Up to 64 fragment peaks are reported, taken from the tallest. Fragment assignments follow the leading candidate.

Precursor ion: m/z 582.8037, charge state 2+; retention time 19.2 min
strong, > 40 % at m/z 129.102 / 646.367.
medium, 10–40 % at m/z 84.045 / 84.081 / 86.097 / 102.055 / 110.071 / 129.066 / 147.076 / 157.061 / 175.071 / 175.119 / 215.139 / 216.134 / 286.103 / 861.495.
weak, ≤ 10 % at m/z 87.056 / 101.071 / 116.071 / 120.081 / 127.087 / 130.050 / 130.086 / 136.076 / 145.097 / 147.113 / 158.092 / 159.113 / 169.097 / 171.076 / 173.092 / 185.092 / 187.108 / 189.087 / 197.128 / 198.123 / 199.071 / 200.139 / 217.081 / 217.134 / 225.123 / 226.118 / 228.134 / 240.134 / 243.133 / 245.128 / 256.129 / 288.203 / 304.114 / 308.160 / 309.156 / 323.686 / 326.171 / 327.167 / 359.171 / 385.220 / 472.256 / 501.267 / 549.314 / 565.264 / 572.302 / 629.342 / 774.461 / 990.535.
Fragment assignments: 175.119 -> y_1+ +R, 288.203 -> y_2+ +L, 549.314 -> y_4+ +FN, 646.367 -> y_5+ +P, 323.686 -> y_5++, 774.461 -> y_6+ +K, 861.495 -> y_7+ +S, 990.535 -> y_8+ +E, 175.071 -> b_2+ +SS, 304.114 -> b_3+ +E, 158.092 -> y_1-NH3+, 385.220 -> y_3-NH3+, 629.342 -> y_5-NH3+, 157.061 -> b_2-H2O+, 286.103 -> b_3-H2O+, 147.076 -> a_2+, 359.171 -> internal-PFN, 472.256 -> internal-PFNL, 84.045 -> imm(E-H2O), 84.081 -> imm(K-NH3), 86.097 -> imm(L/I), 87.056 -> imm(N), 102.055 -> imm(E), 120.081 -> imm(F)
Peptide: SSESKPFNLR (high)
Molecular formula: C50H81N15O17
Calculated mass: 1163.5935 Da
Precursor mass error: -0.5 ppm
Intensity explained: 51%
Cleavages seen: 7 of 9
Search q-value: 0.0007
Termini: one end was not made by the enzyme

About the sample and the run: Protease used: trypsin. How were the ions fragmented? By HCD.